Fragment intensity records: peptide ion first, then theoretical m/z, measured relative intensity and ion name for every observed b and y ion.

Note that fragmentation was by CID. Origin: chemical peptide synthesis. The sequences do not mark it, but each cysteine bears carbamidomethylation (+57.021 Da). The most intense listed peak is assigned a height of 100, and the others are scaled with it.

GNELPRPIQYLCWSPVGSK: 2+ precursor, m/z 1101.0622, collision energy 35
390.235 4 y4
414.198 2 b4
487.287 84 y5
511.251 1 b5
574.320 35 y6
584.809 1 b10++
598.792 5 y10++
641.351 3 b11++
667.352 17 b6
760.399 19 y7
764.405 3 b7
814.406 3 b13++
845.940 3 y14++
857.922 6 b14++
877.489 20 b8
894.467 39 y15++
906.448 4 b15++
920.429 45 y8
951.009 100 y16++
955.983 11 b16++
984.493 7 b17++
1005.548 26 b9
1015.530 18 y17++
1028.010 9 b18++
1033.514 18 y9
1072.552 8 y18++
1168.611 20 b10
1196.577 15 y10
1281.695 57 b11
1324.635 12 y11
1441.726 24 b12
1534.772 19 y13
1627.805 54 b13
1690.873 2 y14
1714.837 82 b14
1787.926 11 y15
1910.958 23 b16
1967.980 5 b17

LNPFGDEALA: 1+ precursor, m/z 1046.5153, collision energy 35
644.304 4 b6
773.346 9 b7
819.388 76 y8
844.384 40 b8
933.431 2 y9
957.468 100 b9

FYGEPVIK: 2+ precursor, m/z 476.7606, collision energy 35
311.139 42 b2
368.160 2 b3
456.318 9 y4
497.203 4 b4
585.361 3 y5
642.382 100 y6
805.445 12 y7
806.408 8 b7

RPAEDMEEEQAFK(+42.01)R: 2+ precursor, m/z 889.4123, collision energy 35
254.161 4 b2
325.198 1 b3
345.224 2 y2
454.241 9 b4
475.241 4 y7++
479.700 1 b8++
492.293 3 y3
539.762 1 y8++
563.330 7 y4
569.268 62 b5
608.251 2 b10++
643.770 3 b11++
691.389 25 y5
700.308 4 b6
802.357 5 b13++
811.362 7 y13++
820.431 23 y6
829.351 16 b7
949.474 22 y7
958.393 18 b8
1078.516 4 y8
1087.436 22 b9
1209.557 100 y9
1215.495 8 b10
1286.532 10 b11
1324.584 14 y10
1433.600 12 b12
1453.626 7 y11
1524.663 25 y12
1603.706 14 b13
1621.716 19 y13

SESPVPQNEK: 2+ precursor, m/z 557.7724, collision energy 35
217.082 19 b2
276.155 1 y2
304.114 20 b3
357.693 3 y6++
390.198 3 y3
401.167 1 b4
406.219 17 y7++
449.735 94 y8++
500.235 45 b5
597.288 2 b6
615.310 100 y5
714.378 3 y6
725.346 2 b7
811.431 54 y7
898.463 36 y8
968.432 2 b9